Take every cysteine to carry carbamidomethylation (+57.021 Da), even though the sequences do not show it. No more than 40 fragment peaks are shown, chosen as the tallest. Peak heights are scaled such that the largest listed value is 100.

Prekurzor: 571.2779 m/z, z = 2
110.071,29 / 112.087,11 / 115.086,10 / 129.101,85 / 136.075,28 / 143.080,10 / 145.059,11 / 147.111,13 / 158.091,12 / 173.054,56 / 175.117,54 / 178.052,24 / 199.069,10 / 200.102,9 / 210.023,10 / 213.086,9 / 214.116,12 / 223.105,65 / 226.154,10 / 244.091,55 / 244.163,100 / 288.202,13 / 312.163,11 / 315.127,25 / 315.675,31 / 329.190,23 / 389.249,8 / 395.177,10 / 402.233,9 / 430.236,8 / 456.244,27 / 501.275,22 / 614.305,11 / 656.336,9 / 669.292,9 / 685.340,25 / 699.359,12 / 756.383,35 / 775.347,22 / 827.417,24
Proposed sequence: DGAAAAAGTPDPK [90%]
Molecular formula: C47H76N14O19
Theoretical neutral mass: 1140.5411 Da
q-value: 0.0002
Source protein: RNA-binding S4 domain-containing protein (SCO1991, Q9S2L2)
Location: 18-30
Taxon: Streptomyces coelicolor
Neutral mass: 1140.541 Da
Assigned peaks:
m/z 244.16: y(2)
m/z 129.10: y(1)-18
m/z 173.05: b(2)
m/z 244.09: b(3)
m/z 756.38: y(8)
m/z 456.24: y(4)
m/z 315.13: b(4)
m/z 685.34: y(7)
m/z 827.42: y(9)
m/z 147.11: y(1)
m/z 214.12: internal-AAA
m/z 145.06: a(2)
m/z 614.31: y(6)
m/z 115.09: internal-AA-28
m/z 143.08: internal-AA
m/z 226.15: y(2)-18
m/z 200.10: internal-GAA
m/z 213.09: internal-PD

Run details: Taxon: Streptomyces coelicolor A3(2). YEME cultures treated with 0.25 µg/ml tetracycline for 2 h; 70S ribosomes purified by sucrose gradient, urea denatured, reduced, alkylated, trypsin digested, C18 cleaned; nanoLC C18 100 min gradient, Q Exactive HCD, label-free quantification in MaxQuant. Sample details: strain: A3(2); material: 70S ribosome fraction; genotype: wild type; treatment: untreated. The peptides come from proteins digested with trypsin. Fragmentation: HCD; instrument: Q Exactive.